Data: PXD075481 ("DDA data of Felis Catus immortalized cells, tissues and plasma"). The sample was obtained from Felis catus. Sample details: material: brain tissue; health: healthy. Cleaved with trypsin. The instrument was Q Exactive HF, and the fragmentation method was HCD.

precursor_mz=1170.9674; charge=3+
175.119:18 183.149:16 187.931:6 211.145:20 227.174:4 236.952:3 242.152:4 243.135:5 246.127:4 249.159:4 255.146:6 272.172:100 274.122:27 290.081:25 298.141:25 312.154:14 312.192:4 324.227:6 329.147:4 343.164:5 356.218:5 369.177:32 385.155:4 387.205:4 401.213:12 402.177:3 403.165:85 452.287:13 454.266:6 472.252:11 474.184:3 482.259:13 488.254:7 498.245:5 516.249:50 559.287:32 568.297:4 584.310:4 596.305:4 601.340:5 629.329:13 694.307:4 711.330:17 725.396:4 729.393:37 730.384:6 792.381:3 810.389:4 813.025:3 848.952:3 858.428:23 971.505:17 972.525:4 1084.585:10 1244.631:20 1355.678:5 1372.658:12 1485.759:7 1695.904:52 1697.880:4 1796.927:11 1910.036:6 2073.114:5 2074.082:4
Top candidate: IC[Carbamidomethyl]ELLPEAAINDVYLTPLLQC[Carbamidomethyl]LIEGLSAEPR
Certainty: 90%
PTMs: carbamidomethylation on C2 and carbamidomethylation on C21
Theoretical neutral mass: 3509.8150 Da
Precursor mass error: +18.6 ppm
Explained intensity: 87%
Bond coverage: 19 of 30
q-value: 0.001
Organism: Felis catus
Peak assignments:
175.119 18 y1
183.149 16 internal LP-CO
187.931 6 ?
211.145 20 internal LP
227.174 4 internal LL
236.952 3 ?
242.152 4 internal LQ
243.135 5 internal EL
246.127 4 a2
249.159 4 ?
255.146 6 y2-NH3
272.172 100 y2
274.122 27 b2
290.081 25 internal C[Carbamidomethyl]E
298.141 25 internal PEA
312.154 14 ?
312.192 4 internal LTP
324.227 6 internal LLP
329.147 4 internal NDV
343.164 5 ?
356.218 5 internal ELL
369.177 32 internal PEAA
385.155 4 b3-H2O
387.205 4 internal C[Carbamidomethyl]LI
401.213 12 y3
402.177 3 internal LQC[Carbamidomethyl]
403.165 85 b3
452.287 13 internal PLLQ
454.266 6 ?
472.252 11 y4
474.184 3 ?
482.259 13 internal PEAAI
488.254 7 a4
498.245 5 b4-H2O
516.249 50 b4
559.287 32 y5
568.297 4 ?
584.310 4 ?
596.305 4 internal PEAAIN
601.340 5 a5
629.329 13 b5
694.307 4 ?
711.330 17 ?
725.396 4 internal PLLQC[Carbamidomethyl]L
729.393 37 y7
730.384 6 ?
792.381 3 ?
810.389 4 ?
813.025 3 ?
848.952 3 ?
858.428 23 y8
971.505 17 y9
972.525 4 ?
1084.585 10 y10
1244.631 20 y11
1355.678 5 y12-NH3
1372.658 12 ?
1485.759 7 y13
1695.904 52 y15
1697.880 4 ?
1796.927 11 y16
1910.036 6 y17
2073.114 5 y18
2074.082 4 ?